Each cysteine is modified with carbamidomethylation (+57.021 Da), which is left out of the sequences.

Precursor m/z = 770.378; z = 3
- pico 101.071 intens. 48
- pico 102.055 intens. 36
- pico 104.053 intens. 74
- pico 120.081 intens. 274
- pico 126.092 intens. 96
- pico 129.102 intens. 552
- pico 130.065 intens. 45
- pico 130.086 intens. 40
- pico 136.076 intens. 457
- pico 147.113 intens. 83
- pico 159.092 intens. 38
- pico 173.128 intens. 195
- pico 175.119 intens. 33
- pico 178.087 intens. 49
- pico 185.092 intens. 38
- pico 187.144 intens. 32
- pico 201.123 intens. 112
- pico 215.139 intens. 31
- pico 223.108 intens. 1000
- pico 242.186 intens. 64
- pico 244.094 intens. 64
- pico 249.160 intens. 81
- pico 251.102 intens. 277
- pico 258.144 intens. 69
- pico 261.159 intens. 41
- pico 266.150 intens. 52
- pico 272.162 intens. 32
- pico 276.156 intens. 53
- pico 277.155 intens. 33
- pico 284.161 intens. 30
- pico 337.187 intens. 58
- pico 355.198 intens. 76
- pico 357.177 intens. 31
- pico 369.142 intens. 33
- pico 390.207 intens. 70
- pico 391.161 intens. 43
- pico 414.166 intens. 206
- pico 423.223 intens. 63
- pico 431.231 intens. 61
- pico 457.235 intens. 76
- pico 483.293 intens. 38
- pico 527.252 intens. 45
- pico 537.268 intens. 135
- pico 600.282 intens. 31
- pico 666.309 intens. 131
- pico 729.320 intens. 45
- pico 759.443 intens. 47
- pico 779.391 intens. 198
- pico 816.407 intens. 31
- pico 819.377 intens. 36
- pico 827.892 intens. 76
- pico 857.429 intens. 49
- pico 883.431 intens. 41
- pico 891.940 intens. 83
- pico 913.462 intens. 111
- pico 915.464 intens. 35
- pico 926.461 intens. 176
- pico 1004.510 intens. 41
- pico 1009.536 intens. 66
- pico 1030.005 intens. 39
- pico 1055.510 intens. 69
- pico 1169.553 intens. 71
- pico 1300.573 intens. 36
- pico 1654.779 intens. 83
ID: SYYLKPSK[Acetyl]MNEFLENFEK
Certainty: firm
Formula: C107H157N23O32S
Theoretical neutral mass: 2308.1086 Da
Taxon: Homo sapiens
Precursor neutral mass: 2308.112 Da
Residues whose order the peaks leave open: S1-Y2, P6-K8
Fragment ions: [(102.055, "immonium E"), (104.053, "immonium M"), (120.081, "immonium F"), (126.092, "immonium K(ac)-NH3"), (129.102, "y_1-H2O"), (130.086, "y_1-NH3"), (136.076, "immonium Y"), (147.113, "y_1"), (185.092, "int PS"), (223.108, "a_2"), (242.186, "int LK"), (244.094, "int NE"), (249.160, "int YL-CO"), (251.102, "b_2"), (258.144, "y_2-H2O"), (261.159, "int FL"), (276.156, "y_2"), (277.155, "int YL"), (337.187, "int PSK[Acetyl]-H2O"), (355.198, "int PSK[Acetyl]"), (357.177, "int LEN"), (391.161, "int NEF"), (414.166, "b_3"), (423.223, "y_3"), (483.293, "int KPSK[Acetyl]"), (527.252, "b_4"), (537.268, "y_4"), (600.282, "int PSK[Acetyl]MN"), (666.309, "y_5"), (729.320, "int PSK[Acetyl]MNE"), (779.391, "y_6"), (819.377, "y_13-NH3 2+"), (827.892, "y_13 2+"), (883.431, "y_14-NH3 2+"), (891.940, "y_14 2+"), (926.461, "y_7"), (1009.536, "b_8"), (1030.005, "y_16 2+"), (1055.510, "y_8"), (1169.553, "y_9"), (1654.779, "y_13")]

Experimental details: The sample was sourced from Homo sapiens. Sample conditions: material: ejaculated spermatozoa. Protease used: trypsin. Fragment ions were generated by HCD.